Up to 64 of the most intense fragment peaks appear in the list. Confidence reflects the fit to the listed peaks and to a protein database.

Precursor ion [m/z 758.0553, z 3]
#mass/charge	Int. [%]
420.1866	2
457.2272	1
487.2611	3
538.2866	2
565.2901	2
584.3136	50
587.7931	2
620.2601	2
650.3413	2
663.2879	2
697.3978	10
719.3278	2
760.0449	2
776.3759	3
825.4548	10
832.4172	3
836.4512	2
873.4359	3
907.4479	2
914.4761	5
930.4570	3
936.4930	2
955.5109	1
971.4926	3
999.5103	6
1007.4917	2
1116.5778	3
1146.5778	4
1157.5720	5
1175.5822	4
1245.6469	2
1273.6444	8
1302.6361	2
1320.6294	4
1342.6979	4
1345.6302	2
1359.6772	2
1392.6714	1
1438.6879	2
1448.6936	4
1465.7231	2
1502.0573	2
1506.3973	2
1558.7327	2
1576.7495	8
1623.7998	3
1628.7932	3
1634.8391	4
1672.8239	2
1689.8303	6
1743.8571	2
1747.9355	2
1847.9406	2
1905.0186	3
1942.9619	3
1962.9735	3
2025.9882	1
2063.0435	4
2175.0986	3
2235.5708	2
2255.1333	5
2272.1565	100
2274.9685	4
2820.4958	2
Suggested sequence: PPAHVFHSGPFVYANILDYK
Match probability: 90%
Mods: none | Chemical formula: C110H154N26O27 | Mass error: -1.6 ppm | Matched intensity: 42% | Bonds covered: 11 of 19 | From protein: L-threonine 3-dehydrogenase, mitochondrial (Tdh, Q8K3F7) | Residues: 92-111 | Taxon: Mus musculus | Observed mass: 2271.144 Da
Identified fragments: 538.2866 is y4, 587.7931 is b11++, 836.4512 is y7, 873.4359 is b8, 930.4570 is b9, 999.5103 is y8, 1245.6469 is y10, 1273.6444 is b12, 1342.6979 is y11, 1623.7998 is y14, 1847.9406 is b17, 1962.9735 is b18, 2175.0986 is y19, 2272.1565 is p

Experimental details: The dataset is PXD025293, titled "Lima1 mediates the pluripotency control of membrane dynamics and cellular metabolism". The sample under study is from Mus musculus. Recorded for this sample: treatment: proximity-dependent biotinylation of Lima1 interactors; extract: anti-biotin antibody enrichment of biotinylated peptides. Proteins were proteolysed with trypsin. The experiment used timsTOF Pro as its mass spectrometer. Fragments with a clear isotope pattern were recalculated as singly charged ions.